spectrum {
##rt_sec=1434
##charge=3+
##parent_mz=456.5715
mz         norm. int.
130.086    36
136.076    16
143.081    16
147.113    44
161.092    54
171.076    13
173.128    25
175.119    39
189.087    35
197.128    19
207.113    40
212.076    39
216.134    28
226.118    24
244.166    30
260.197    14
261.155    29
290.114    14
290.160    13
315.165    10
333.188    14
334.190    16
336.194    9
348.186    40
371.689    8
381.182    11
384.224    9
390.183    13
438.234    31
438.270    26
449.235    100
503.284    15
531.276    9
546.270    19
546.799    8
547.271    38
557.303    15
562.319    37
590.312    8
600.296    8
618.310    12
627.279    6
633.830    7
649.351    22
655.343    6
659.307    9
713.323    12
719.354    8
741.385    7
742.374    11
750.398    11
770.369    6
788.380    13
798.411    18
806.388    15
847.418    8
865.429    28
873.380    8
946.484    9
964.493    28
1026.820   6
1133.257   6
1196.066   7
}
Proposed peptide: TSSKVDTSLTSNK (confident)
Modified residues: none
Precursor error: -1.0 ppm
Backbone bonds with an ion: 12 of 12
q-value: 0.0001
Precursor neutral mass: 1366.693 Da
Residues whose order the peaks leave open: none
Peak labels: 147.113 [y1 +K]; 261.155 [y2 +N]; 348.186 [y3 +S]; 449.235 [y4 +T]; 562.319 [y5 +L]; 649.351 [y6 +S]; 750.398 [y7 +T]; 865.429 [y8 +D]; 964.493 [y9 +V]; 546.799 [y10++ +K]; 590.312 [y11++ +S]; 633.830 [y12++ +S]; 189.087 [b2 +TS]; 503.284 [b5 +SKV]; 618.310 [b6 +D]; 719.354 [b7 +T]; 806.388 [b8 +S]; 130.086 [y1-NH3]; 847.418 [y8-H2O]; 946.484 [y9-H2O]; 171.076 [b2-H2O]; 600.296 [b6-H2O]; 788.380 [b8-H2O]; 161.092 [a2]; 216.134 [SK internal]

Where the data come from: The sample derives from Mus musculus. The study asks which proteins interact with the ubiquitin ligase Uhrf2 in hepatocytes, since Uhrf2 regulates liver regeneration. AML12 cells with doxycycline-inducible Uhrf2-BioID were biotin-labelled, some also treated with the proteasome inhibitor MG-132, and biotinylated proteins were pulled down with streptavidin for mass spectrometry. Cells lysed in BioID buffer; biotinylated proteins captured on streptavidin Dynabeads, washed, on-bead trypsin digestion overnight; peptides in 3% acetonitrile/0.1% formic acid analysed by LC-MS/MS on a Q Exactive HF. Sample conditions: strain: AML12; material: hepatocyte cell line cells; genotype: doxycycline-inducible Uhrf2-BioID; treatment: doxycycline + MG-132; dose: doxycycline 10 ug/ml, MG-132 5 uM; medium: DMEM, 10% FBS, 1% penicillin/streptomycin, 50 uM biotin; extract: streptavidin pull-down of biotinylated proteins. Digestion of the proteins employed trypsin. The measurements were made on Q Exactive HF.